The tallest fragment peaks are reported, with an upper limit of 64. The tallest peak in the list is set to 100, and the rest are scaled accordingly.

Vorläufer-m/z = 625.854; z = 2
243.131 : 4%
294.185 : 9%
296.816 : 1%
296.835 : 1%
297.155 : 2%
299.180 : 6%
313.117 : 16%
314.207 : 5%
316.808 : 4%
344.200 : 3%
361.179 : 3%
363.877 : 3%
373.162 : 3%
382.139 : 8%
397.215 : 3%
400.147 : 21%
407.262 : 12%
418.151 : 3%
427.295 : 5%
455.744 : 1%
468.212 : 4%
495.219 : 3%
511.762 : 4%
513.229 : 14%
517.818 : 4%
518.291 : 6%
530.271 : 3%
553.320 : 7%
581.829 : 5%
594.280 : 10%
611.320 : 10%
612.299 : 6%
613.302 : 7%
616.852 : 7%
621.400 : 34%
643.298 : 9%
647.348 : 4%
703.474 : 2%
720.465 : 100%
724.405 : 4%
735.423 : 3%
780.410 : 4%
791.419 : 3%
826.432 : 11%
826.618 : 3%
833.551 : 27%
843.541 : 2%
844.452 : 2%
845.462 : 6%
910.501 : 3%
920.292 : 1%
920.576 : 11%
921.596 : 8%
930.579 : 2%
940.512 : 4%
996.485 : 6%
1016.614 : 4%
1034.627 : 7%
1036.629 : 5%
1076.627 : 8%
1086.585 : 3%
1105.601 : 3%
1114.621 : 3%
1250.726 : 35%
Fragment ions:
* 294.185 = y2 +FK
* 407.262 = y3 +I
* 621.400 = y4 +K[hydroxyisobutyryl]
* 720.465 = y5 +V
* 833.551 = y6 +I
* 920.576 = y7 +S
* 1034.627 = y8 +N
* 517.818 = y8 2+
* 418.151 = b4
* 844.452 = b7 +IVK[hydroxyisobutyryl]
* 1016.614 = y8-H2O
* 313.117 = b3-H2O
* 400.147 = b4-H2O
* 513.229 = b5-H2O
* 612.299 = b6-H2O
* 826.432 = b7-H2O
* 940.512 = b8-NH3
* 1086.585 = b9-H2O
* 616.852 = prec-H2O 2+
* 314.207 = internal-VK[hydroxyisobutyryl]
* 427.295 = internal-IVK[hydroxyisobutyryl]
Hits:
- ESNSIVK[hydroxyisobutyryl]IFK [probable]
Chemical formula: C57H95N13O18
Monoisotopic mass: 1249.6918 Da
Cleavages seen: 7 of 9
Taxon: Mus musculus

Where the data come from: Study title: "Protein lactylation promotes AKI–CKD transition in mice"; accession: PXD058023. Species sampled: Mus musculus. Recorded for this sample: material: kidney. The digestion used trypsin. Measurements were performed with timsTOF Pro as the instrument. Fragments with a clear isotope pattern were recalculated as singly charged ions.